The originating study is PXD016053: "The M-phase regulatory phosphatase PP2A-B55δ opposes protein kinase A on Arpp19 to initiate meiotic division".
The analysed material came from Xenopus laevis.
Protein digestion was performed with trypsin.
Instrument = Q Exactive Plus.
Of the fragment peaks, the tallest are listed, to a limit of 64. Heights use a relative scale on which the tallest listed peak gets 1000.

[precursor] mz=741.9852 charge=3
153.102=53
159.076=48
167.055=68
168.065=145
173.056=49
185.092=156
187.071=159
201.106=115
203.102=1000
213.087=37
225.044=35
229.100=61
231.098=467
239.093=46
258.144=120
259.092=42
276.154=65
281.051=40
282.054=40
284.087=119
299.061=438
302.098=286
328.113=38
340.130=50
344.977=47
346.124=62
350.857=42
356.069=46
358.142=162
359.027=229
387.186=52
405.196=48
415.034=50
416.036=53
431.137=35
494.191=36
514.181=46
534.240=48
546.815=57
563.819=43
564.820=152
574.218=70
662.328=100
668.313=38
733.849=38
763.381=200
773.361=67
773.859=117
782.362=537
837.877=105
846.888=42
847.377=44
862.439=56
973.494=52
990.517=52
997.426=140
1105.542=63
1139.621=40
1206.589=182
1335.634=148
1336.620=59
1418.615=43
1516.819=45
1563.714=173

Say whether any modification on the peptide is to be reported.
No modifications to list.

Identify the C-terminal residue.
Lysine (K)

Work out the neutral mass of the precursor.
Mass (neutral) 2222.934 Da, computed as (m/z − 1.00728) × 3.

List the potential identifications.
* TEDGEEPMETDQVTKEEEK (confidence 0.99)

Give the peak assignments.
159.076 int. GE-CO; 173.056 int. DG; 187.071 int. GE; 201.106 int. PM-CO; 203.102 y3++; 213.087 b2-H2O; 229.100 int. PM; 231.098 b2; 258.144 y2-H2O; 259.092 int. EE; 276.154 y2; 284.087 int. EDG-H2O; 302.098 int. EDG; 328.113 b3-H2O; 340.130 int. EPM-H2O; 346.124 b3; 358.142 int. EPM; 387.186 y3-H2O; 405.196 y3; 431.137 int. EDGE; 514.181 b5-H2O; 534.240 y4; 574.218 int. PMETD; 662.328 y5; 668.313 y11++; 733.849 y12++; 763.381 y6; 773.361 y13-H2O++; 773.859 y13-NH3++; 782.362 y13++; 837.877 y14-H2O++; 846.888 y14++; 862.439 y7; 973.494 y8-NH3; 990.517 y8; 997.426 y17++; 1105.542 y9; 1206.589 y10; 1335.634 y11; 1563.714 y13